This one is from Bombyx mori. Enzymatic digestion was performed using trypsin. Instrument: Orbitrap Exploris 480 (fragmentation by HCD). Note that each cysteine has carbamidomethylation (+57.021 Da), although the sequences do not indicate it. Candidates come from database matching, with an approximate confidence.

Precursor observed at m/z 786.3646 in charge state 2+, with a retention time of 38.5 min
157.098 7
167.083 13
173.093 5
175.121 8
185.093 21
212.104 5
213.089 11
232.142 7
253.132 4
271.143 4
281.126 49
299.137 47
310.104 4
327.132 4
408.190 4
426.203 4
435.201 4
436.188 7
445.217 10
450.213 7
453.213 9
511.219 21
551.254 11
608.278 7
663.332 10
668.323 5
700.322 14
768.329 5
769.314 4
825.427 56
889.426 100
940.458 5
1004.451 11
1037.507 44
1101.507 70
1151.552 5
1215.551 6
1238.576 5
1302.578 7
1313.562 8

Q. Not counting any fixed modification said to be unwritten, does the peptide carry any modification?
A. Yes. On the peptide: oxidation on M12.

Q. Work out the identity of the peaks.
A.
  157.10 int(PS-CO)
  167.08 int(PS-H2O)
  173.09 b2
  175.12 y1
  185.09 int(PS)
  212.10 int(NP)
  213.09 int(PD)
  281.13 int(PSN-H2O)
  299.14 int(PSN)
  327.13 int(NPD)
  445.22 y7^2
  450.21 y3
  453.21 b5-H2O
  511.22 int(PSNPD)
  551.25 y9^2
  608.28 y10^2
  663.33 y5
  668.32 y12-CH4SO^2
  700.32 y12^2
  825.43 y7-CH4SO
  889.43 y7
  940.46 y8-CH4SO
  1004.45 y8
  1037.51 y9-CH4SO
  1101.51 y9
  1151.55 y10-CH4SO
  1215.55 y10
  1238.58 y11-CH4SO
  1302.58 y11

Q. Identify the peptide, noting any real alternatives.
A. ATPSNPDPENVM[Oxidation]QR, probability 99%

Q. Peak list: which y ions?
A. y1, y3, y5, y7, y8, y9, y10, y11 and y12.

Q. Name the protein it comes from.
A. Vacuolar protein sorting-associated protein 26 (101736916, A0A8R2AG03), residues 333 to 346.

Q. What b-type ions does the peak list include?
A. b2.

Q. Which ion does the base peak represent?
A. The ion observed at m/z 889.426 is y7. It represents the last 7 residues (PENVMQR), charge 1+.